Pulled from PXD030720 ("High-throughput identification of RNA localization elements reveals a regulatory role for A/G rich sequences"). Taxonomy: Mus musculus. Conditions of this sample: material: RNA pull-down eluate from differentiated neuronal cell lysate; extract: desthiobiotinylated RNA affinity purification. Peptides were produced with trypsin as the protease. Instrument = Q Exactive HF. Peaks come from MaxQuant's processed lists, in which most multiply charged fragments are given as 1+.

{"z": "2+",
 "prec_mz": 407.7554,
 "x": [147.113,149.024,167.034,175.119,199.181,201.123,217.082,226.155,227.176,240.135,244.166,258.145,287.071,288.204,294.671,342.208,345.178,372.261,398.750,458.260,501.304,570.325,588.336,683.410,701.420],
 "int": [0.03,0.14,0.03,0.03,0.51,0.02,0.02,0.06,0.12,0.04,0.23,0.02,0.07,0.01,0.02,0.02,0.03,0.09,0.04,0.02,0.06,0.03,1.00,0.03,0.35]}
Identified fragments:
147.113  y1
244.166  y2
372.261  y3
501.304  y4
588.336  y5
294.671  y5(2+)
701.420  y6
227.176  b2
226.155  y2-H2O
570.325  y5-H2O
683.410  y6-H2O
342.208  y6-H2O(2+)
199.181  a2
398.750  parent-H2O(2+)
201.123  int. LS
217.082  int. SE
240.135  int. EK-H2O
258.145  int. EK
345.178  int. SEK
458.260  int. LSEK
Peptide: LLSEKPK
Reliability: 99%
Other possibilities: -
Mods: none
Chemical formula: C37H67N9O11
Monoisotopic mass: 813.4960 Da
Precursor mass error: +0.3 ppm
Bonds covered: 6 of 6
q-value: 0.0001